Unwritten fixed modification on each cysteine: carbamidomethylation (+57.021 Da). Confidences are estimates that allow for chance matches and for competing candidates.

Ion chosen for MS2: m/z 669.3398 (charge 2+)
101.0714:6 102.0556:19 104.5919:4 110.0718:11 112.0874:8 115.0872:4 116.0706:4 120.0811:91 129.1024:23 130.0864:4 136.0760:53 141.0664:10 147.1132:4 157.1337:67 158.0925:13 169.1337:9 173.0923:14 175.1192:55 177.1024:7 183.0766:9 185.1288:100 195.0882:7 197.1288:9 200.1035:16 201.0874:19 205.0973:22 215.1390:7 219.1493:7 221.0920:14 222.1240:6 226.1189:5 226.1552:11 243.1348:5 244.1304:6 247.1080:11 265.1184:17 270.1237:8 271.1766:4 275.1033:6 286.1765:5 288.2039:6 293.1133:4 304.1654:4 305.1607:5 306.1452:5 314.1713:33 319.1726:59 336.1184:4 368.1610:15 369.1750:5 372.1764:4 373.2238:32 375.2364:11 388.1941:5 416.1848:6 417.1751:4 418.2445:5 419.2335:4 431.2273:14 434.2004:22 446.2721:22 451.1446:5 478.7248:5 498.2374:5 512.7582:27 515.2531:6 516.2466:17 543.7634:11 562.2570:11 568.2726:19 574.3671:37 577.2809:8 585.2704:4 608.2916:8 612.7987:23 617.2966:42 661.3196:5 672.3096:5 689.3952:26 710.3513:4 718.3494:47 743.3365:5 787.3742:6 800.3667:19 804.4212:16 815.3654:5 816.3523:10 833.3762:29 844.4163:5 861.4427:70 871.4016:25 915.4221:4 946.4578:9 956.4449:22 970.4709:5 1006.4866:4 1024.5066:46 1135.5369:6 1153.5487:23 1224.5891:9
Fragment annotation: b2 = 185.1288; y8 = 861.4427; a2 = 157.1337; y1 = 175.1192; Imm-Y = 136.0760; y9 = 1024.5066; y5 = 574.3671; b3 = 314.1713; y9++ = 512.7582; y6 = 689.3952; y11++ = 612.7987; y10 = 1153.5487; y4 = 446.2721; internal AE = 201.0874; Imm-E = 102.0556; y10-H2O++ = 568.2726; internal EY-CO = 265.1184; b5-H2O = 516.2466; y7 = 804.4212; internal AE-CO = 173.0923; y8++ = 431.2273; y1-NH3 = 158.0925; y3 = 375.2364; internal AE-H2O = 183.0766; y11 = 1224.5891; y10++ = 577.2809; Imm-R-NH3 = 112.0874; internal EY-H2O = 275.1033; y2 = 288.2039; y10-H2O = 1135.5369; internal DK = 244.1304; internal YGDD = 451.1446; a3 = 286.1765; y8-NH3 = 844.4163; y2-NH3 = 271.1766; internal EY = 293.1133; internal YGD = 336.1184
First choice: LAEYGDDKASIR
Probability: 99%
Alternatives: n/a
PTMs: none
Monoisotopic mass: 1336.6623 Da
Precursor mass error: +2.1 ppm
Share of listed intensity explained: 52%
Cleavages seen: 11 of 11
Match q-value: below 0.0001
Source protein: Methylenetetrahydrofolate reductase (metF, A0ABR4RFQ4)
Observed mass: 1336.665 Da
Residues whose order the peaks leave open: none
Probably mixed in: YGFVAGASSHADR/2 at m/z 669.32, with b2 = 221.0920; b3 = 368.1610; y6 = 672.3096; y8 = 800.3667; y9 = 871.4016; y10 = 970.4709

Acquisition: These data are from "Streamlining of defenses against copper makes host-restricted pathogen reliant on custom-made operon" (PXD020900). The sample was taken from Bordetella bronchiseptica. Experimental condition: material: cells; medium: Stainer-Scholte medium. Digestion protease: trypsin. MS used: Q Exactive.